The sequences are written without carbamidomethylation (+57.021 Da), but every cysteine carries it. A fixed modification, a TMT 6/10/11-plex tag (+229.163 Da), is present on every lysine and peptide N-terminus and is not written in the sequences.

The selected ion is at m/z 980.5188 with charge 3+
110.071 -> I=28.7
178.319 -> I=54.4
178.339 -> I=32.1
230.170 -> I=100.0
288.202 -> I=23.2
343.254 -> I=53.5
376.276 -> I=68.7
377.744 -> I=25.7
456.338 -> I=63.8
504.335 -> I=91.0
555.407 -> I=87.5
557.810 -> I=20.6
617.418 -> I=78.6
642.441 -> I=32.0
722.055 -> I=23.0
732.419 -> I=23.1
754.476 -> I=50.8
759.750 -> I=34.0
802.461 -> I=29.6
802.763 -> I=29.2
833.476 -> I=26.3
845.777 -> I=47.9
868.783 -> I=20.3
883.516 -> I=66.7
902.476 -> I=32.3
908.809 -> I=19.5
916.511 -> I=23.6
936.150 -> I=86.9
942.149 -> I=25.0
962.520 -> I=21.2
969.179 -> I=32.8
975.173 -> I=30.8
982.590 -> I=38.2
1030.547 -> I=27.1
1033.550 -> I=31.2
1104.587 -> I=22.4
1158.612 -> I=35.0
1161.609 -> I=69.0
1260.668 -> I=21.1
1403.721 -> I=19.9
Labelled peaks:
* 376.276 = y1
* 504.335 = y2
* 617.418 = y3
* 754.476 = y4
* 377.744 = y4++
* 883.516 = y5
* 982.590 = y6
* 343.254 = b1
* 456.338 = b2
* 555.407 = b3
* 642.441 = b4
* 802.461 = b5
* 916.511 = b6
* 1030.547 = b7
* 1158.612 = b8
* 110.071 = imm. H
* 230.170 = tag ion
Match: ILVSCNNQQDLQEWVEHLQK, 0.99
Monoisotopic mass: 2938.5377 Da | Precursor error: -1.1 ppm | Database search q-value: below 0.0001 | Protein: Rho guanine nucleotide exchange factor 7 (ARHGEF7, Q14155) | Position in protein: 556-575 | Organism: Homo sapiens | Measured neutral mass: 2938.535 Da

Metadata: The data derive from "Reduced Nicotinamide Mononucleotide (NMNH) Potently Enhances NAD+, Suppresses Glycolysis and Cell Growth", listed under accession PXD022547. Species: Homo sapiens. Sample conditions: material: cultured cells. Digested with trypsin. Note that the data were acquired on Orbitrap Fusion Lumos with HCD fragmentation.